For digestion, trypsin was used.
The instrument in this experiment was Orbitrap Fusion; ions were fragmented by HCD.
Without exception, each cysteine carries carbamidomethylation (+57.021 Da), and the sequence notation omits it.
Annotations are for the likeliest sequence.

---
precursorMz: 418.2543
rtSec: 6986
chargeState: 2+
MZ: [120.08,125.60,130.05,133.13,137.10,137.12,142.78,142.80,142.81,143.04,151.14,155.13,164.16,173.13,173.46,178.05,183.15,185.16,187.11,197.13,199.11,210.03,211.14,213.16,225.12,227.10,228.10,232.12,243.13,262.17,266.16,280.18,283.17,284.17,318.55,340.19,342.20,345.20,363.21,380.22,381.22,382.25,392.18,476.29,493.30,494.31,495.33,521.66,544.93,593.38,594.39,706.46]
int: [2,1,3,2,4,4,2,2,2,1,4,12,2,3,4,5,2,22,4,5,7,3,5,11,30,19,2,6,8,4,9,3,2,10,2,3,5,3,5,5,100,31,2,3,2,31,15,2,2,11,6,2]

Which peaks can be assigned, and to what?
185.16 internal LV-CO, 213.16 internal LV, 225.12 b2-H2O, 243.13 b2, 266.16 internal HK, 342.20 b3, 363.21 y3-H2O, 381.22 y3, 494.31 y4, 593.38 y5, 706.46 y6

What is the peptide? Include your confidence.
  ELVLHKP [95%]

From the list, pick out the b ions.
b2 and b3.

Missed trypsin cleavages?
No missed sites.